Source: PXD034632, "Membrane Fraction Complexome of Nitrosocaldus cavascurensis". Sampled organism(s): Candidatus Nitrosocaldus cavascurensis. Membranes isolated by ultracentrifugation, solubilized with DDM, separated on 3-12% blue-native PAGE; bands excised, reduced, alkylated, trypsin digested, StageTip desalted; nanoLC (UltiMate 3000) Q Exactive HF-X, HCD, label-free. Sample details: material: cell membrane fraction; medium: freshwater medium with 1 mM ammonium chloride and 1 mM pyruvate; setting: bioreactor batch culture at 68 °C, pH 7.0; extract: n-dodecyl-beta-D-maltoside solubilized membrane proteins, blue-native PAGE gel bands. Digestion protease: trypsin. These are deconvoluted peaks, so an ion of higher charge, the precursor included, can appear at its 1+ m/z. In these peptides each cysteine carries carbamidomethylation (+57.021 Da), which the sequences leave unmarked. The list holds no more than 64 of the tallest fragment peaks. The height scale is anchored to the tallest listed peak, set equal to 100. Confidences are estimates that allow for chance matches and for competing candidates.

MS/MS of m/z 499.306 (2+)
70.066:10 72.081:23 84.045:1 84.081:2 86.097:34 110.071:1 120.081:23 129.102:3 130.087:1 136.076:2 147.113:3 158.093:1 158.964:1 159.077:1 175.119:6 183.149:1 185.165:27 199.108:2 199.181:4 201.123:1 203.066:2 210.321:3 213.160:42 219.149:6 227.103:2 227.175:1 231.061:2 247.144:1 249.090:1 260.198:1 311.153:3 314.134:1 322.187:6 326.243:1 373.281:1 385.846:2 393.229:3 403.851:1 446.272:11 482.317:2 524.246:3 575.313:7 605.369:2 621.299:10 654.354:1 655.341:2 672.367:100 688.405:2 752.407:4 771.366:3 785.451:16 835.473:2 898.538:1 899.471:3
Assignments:
mz,ion
672.367,y6
213.160,b2
86.097,immonium L/I
185.165,a2
72.081,immonium V
785.451,y7
446.272,y4
70.066,immonium P
575.313,y5
175.119,y1
199.181,int(LL-28)
393.229,y7^2+
227.103,int(PE)
199.108,int(PE-28)
655.341,y6-17
227.175,int(LL)
326.243,b3
314.134,int(PES)
898.538,y8
84.045,immonium E-18
158.093,y1-17
201.123,int(SL)
654.354,y6-18
Proposed peptide: VLLPESLAR
Probability: 99%
Calculated monoisotopic mass: 996.5968 Da | Intensity explained: 75% | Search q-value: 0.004 | Source protein: Putative Copper resistance D domain protein (NCAV_1576, A0A2K5ASY5) | Position in protein: 145-153 | Cleavage: one end was not made by the enzyme